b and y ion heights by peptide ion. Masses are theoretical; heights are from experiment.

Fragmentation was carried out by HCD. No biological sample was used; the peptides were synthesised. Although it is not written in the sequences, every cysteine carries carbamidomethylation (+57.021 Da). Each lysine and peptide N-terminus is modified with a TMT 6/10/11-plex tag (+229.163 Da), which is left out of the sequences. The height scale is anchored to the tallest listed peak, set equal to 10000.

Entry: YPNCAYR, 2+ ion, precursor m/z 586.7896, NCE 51
m=175.119;h=10000 [y1]
m=338.182;h=800 [y2]
m=393.234;h=10000 [b1]
m=409.219;h=900 [y3]
m=490.286;h=500 [b2]
m=569.250;h=300 [y4]
m=604.329;h=2800 [b3]
m=683.293;h=500 [y5]
m=764.360;h=600 [b4]
m=780.346;h=1300 [y6]

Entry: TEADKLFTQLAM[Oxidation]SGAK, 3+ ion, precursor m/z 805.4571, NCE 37
m=331.218;h=1100 [b1]
m=369.704;h=100 [y5++]
m=376.276;h=4099 [y1]
m=447.313;h=1300 [y2]
m=460.260;h=1400 [b2]
m=502.295;h=2100 [b5++]
m=504.334;h=4199 [y3]
m=531.298;h=500 [b3]
m=558.837;h=3201 [b6++]
m=591.366;h=4900 [y4]
m=632.371;h=3999 [b7++]
m=646.325;h=4900 [b4]
m=682.895;h=3501 [b8++]
m=738.402;h=2200 [y5]
m=746.924;h=10000 [b9++]
m=803.466;h=5698 [b10++]
m=809.439;h=1200 [y6]
m=838.985;h=4900 [b11++]
m=885.023;h=600 [y12++]
m=922.523;h=600 [y7]
m=942.537;h=200 [y13++]
m=956.018;h=100 [b13++]
m=1003.582;h=500 [b5]
m=1020.048;h=200 [b15++]
m=1042.577;h=100 [y15++]
m=1050.582;h=300 [y8]
m=1116.667;h=600 [b6]
m=1151.629;h=400 [y9]
m=1263.735;h=500 [b7]
m=1298.698;h=200 [y10]
m=1364.783;h=300 [b8]
m=1492.841;h=300 [b9]
m=1605.925;h=200 [b10]
m=1676.962;h=200 [b11]

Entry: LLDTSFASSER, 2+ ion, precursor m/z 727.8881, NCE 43
m=175.119;h=10000 [y1]
m=304.162;h=1200 [y2]
m=343.254;h=7798 [b1]
m=391.194;h=1000 [y3]
m=392.185;h=100 [y7++]
m=456.338;h=2300 [b2]
m=478.226;h=1100 [y4]
m=549.263;h=1000 [y5]
m=571.365;h=6201 [b3]
m=672.413;h=1500 [b4]
m=696.331;h=600 [y6]
m=759.445;h=3601 [b5]
m=783.363;h=800 [y7]
m=884.411;h=5298 [y8]
m=906.513;h=1300 [b6]
m=977.551;h=500 [b7]
m=999.438;h=1000 [y9]
m=1064.583;h=200 [b8]
m=1112.522;h=1500 [y10]
m=1280.657;h=800 [b10]

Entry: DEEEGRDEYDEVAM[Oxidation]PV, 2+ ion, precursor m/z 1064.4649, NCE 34
m=215.139;h=10000 [y2]
m=345.197;h=1700 [b1]
m=362.174;h=700 [y3]
m=474.240;h=700 [b2]
m=595.262;h=900 [b8++]
m=603.282;h=900 [b3]
m=676.794;h=400 [b9++]
m=698.806;h=200 [y12++]
m=732.325;h=1000 [b4]
m=734.307;h=8301 [b10++]
m=789.346;h=300 [b5]
m=798.829;h=6699 [b11++]
m=848.363;h=4600 [b12++]
m=883.881;h=6001 [b13++]
m=945.448;h=200 [b6]
m=957.399;h=1200 [b14++]
m=1060.474;h=400 [b7]
m=1189.517;h=200 [b8]
m=1467.607;h=900 [b10]
m=1596.650;h=600 [b11]
m=1695.718;h=300 [b12]
m=1766.755;h=500 [b13]

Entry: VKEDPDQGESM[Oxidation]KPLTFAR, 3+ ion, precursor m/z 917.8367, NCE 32
m=175.119;h=1111 [y1]
m=329.239;h=370 [b1]
m=393.224;h=370 [y3]
m=465.787;h=7407 [b4++]
m=571.827;h=1852 [b6++]
m=635.856;h=370 [b7++]
m=648.371;h=741 [y9++]
m=704.409;h=1482 [y6]
m=728.888;h=741 [b9++]
m=772.404;h=370 [b10++]
m=805.432;h=3704 [y12++]
m=815.539;h=370 [b3]
m=911.472;h=7778 [y14++]
m=930.566;h=10000 [b4]
m=1142.646;h=3333 [b6]
m=1180.143;h=370 [b15++]
m=1289.196;h=741 [b17++]
m=1456.768;h=370 [b9]